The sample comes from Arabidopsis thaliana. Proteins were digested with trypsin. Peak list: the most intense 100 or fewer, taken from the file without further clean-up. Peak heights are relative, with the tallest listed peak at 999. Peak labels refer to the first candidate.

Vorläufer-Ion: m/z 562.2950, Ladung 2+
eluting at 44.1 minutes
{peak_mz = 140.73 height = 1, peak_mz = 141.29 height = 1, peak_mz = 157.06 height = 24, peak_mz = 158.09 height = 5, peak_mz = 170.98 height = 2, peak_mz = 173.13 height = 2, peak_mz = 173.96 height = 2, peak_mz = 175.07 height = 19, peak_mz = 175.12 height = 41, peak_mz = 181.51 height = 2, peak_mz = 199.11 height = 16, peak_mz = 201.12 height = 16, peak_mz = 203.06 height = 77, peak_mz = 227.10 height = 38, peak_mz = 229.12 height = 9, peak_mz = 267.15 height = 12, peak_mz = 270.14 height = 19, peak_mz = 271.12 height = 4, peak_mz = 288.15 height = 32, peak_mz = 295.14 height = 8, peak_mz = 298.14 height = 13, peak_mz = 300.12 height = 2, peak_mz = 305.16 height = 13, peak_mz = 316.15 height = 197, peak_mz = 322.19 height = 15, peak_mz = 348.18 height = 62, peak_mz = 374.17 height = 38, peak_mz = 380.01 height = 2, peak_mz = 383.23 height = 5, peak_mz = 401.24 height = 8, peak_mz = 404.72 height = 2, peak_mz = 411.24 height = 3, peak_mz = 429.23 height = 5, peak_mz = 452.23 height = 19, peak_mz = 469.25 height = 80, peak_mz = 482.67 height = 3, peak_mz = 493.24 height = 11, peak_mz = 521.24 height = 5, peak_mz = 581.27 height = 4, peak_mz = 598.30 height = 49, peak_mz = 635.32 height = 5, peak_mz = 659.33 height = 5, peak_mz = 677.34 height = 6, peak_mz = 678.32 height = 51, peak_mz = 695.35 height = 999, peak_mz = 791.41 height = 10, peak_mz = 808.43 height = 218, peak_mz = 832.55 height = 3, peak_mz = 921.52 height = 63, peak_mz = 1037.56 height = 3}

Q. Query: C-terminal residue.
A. Arginine (R)

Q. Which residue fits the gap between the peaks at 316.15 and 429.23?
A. Peak-to-peak difference 113.08; matches leucine or isoleucine (L/I), residue mass 113.08.

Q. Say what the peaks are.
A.
- y1, 175.12
- y2, 322.19
- y3, 469.25
- y4, 598.30
- y5, 695.35
- y5++, 348.18
- y6, 808.43
- y6++, 404.72
- y7, 921.52
- b2, 203.06
- b3, 316.15
- b4, 429.23
- y1-NH3, 158.09
- y2-NH3, 305.16
- y3-NH3, 452.23
- y4-NH3, 581.27
- y5-H2O, 677.34
- y5-NH3, 678.32
- y6-NH3, 791.41
- b3-H2O, 298.14
- a2, 175.07
- a3, 288.15
- a4, 401.24
- int(PE-CO), 199.11
- int(DI-CO), 201.12
- int(PE), 227.10
- int(DI), 229.12
- int(FF-CO), 267.15
- int(FF), 295.14
- int(PEF), 374.17
- int(PEFF), 521.24

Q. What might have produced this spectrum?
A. SDILPEFFR (99%)

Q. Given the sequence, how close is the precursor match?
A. By calculation the m/z is 562.2928, which means an error of +4.0 ppm.

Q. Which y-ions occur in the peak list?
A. y1, y2, y3, y4, y5, y6 and y7.

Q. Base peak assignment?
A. The peak at m/z 695.35 belongs to y5, i.e. the last 5 residues (PEFFR), charge 1+.

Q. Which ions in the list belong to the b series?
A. b2, b3 and b4.